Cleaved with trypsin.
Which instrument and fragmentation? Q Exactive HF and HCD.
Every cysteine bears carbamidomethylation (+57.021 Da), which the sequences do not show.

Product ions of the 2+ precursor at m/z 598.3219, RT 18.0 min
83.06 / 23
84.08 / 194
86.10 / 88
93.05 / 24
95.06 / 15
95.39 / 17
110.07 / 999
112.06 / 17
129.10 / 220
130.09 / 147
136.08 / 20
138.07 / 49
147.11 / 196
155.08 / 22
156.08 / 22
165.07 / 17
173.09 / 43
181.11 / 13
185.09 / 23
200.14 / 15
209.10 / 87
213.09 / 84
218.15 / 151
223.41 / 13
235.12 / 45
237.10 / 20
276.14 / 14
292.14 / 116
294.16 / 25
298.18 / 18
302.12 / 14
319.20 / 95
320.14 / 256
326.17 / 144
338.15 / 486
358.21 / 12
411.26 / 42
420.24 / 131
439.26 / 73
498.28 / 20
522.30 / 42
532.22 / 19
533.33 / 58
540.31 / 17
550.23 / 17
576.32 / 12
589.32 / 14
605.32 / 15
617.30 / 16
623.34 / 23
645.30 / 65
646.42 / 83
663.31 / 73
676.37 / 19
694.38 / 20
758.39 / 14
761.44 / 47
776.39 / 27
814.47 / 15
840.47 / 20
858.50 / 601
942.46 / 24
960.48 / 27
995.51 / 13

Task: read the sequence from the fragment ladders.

Precursor m/z = 598.3219, charge = 2+, neutral mass = 1194.629 Da.

y ladder, starting at 19.018 for water plus a proton, read from the C-terminus:
y1 147.11: +128.09 = K
y2 218.15: +71.04 = A
y3 319.20: +101.05 = T
y4 420.24: +101.04 = T
y5 533.33: +113.09 = L/I
y6 646.42: +113.09 = L/I
y7 761.44: +115.02 = D
y8 858.50: +97.06 = P
Mass difference, last y ion to MH+: 337.14 = a gap, not read here

b series (read from the N-terminus; start 1.007, a proton):
b? 338.15: +337.14 = a gap, not read here
b? 550.23: +212.08 = a gap consistent with D + P
b? 663.31: +113.08 = L/I
b? 776.39: +113.08 = L/I

What the steps support is <gap 337.14>PDLLTTAK; they leave the rest open. L stands for leucine or isoleucine, which have the same mass.

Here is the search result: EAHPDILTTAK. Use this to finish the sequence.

EAH weighs 337.139, for the gap of 337.14.
Whole peptide: calculated 1194.624 Da, measured 1194.629.

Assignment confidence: 99%
Marked peaks: 84.08 is imm(K-NH3); 86.10 is imm(L/I); 110.07 is imm(H); 129.10 is y1-H2O; 130.09 is y1-NH3; 147.11 is y1; 173.09 is a2; 181.11 is int(AH-CO); 185.09 is int(PD-CO); 200.14 is y2-H2O; 209.10 is int(AH); 213.09 is int(PD); 218.15 is y2; 235.12 is int(HP); 319.20 is y3; 320.14 is b3-H2O; 326.17 is int(PDI); 338.15 is b3; 420.24 is y4; 439.26 is int(PDIL); 498.28 is y9++; 532.22 is b5-H2O; 533.33 is y5; 540.31 is int(PDILT); 550.23 is b5; 589.32 is prec-H2O++; 645.30 is b6-H2O; 646.42 is y6; 663.31 is b6; 758.39 is b7-H2O; 761.44 is y7; 776.39 is b7; 840.47 is y8-H2O; 858.50 is y8; 960.48 is b9-H2O